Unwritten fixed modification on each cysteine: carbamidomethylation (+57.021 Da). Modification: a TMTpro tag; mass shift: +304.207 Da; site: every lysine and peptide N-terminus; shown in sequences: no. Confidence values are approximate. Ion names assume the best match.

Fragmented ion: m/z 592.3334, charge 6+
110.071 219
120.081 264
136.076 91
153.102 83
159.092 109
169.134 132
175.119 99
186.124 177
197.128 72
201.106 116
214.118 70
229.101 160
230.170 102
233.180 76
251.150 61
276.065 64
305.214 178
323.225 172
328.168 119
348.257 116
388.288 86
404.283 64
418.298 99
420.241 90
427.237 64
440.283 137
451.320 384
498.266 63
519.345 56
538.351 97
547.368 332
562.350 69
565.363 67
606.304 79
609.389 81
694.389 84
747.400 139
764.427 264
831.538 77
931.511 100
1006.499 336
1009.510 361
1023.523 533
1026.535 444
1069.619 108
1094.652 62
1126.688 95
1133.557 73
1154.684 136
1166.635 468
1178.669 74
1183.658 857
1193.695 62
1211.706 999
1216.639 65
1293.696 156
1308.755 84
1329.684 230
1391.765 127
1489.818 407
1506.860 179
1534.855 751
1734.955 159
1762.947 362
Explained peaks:
1211.71 b9
1183.66 parent^3
1534.86 b12
1489.82 y10
1762.95 b14
1506.86 a12
305.21 tag ion
1734.96 a14
1293.70 y8
1154.68 b8
328.17 internal-PMV
931.51 b15^2
175.12 y1
1126.69 a8
1308.76 b10
831.54 b5
1178.67 y7
562.35 b3
404.28 b1
427.24 internal-PMVV
1193.70 b9-H2O
Best hit: VGTLRPPEGPPEPMVVVPVDVEKEDVR
Assignment confidence: almost certain
Formula: C146[13C]14H264N36[15N]4O47S
Mass error: -0.1 ppm
Bond coverage: 13 of 26
Protein match: Protein-tyrosine kinase 2-beta (Ptk2b, P70600)
Taxon: Rattus norvegicus
Observed mass: 3547.957 Da

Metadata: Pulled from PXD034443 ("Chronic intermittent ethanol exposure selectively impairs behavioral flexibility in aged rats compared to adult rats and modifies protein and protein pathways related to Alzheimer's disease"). Biological source: Rattus norvegicus. Experimental condition: material: hippocampus; time: aged (70 weeks old at start); tmt mix: ethanol gavage and water gavage rats; fraction: 23. Protease: trypsin. The instrument was Q Exactive HF.